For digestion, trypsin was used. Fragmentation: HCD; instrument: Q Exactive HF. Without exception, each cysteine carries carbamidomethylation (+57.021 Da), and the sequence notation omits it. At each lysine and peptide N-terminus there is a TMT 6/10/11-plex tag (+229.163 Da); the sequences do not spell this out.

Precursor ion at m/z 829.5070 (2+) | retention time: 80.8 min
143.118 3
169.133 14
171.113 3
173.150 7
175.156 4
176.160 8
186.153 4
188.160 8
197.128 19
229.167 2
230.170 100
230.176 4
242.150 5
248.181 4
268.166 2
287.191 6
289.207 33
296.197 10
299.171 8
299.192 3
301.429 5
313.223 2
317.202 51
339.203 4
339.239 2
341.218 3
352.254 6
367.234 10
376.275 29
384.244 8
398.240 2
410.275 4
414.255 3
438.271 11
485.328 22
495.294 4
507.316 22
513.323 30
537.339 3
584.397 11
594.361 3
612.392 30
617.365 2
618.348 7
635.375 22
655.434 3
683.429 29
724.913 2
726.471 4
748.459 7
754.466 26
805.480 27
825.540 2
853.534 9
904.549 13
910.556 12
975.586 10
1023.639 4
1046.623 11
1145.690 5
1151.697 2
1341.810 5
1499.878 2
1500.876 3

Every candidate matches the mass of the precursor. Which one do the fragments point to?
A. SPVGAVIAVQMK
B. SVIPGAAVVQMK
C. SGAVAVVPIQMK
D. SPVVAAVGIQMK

(D)
Matching b and y ions: 12 for A, 11 for B, 9 for C and 20 for D.

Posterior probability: 99%
Annotation:
mz,ion
376.275,y1+
507.316,y2+
635.375,y3+
748.459,y4+
805.480,y5+
904.549,y6+
975.586,y7+
1046.623,y8+
1145.690,y9+
1341.810,y11+
317.202,b1+
414.255,b2+
513.323,b3+
612.392,b4+
683.429,b5+
754.466,b6+
853.534,b7+
910.556,b8+
1023.639,b9+
1151.697,b10+
617.365,y3-H2O+
618.348,y3-NH3+
289.207,a1+
485.328,a3+
584.397,a4+
655.434,a5+
726.471,a6+
825.540,a7+
143.118,internal VA-CO
169.133,internal PV-CO
171.113,internal VA
197.128,internal PV
242.150,internal IQ
296.197,internal PVV
299.171,internal GIQ
341.218,internal VVAA
367.234,internal PVVA
398.240,internal VGIQ
438.271,internal PVVAA
537.339,internal PVVAAV
230.170,cleaved tag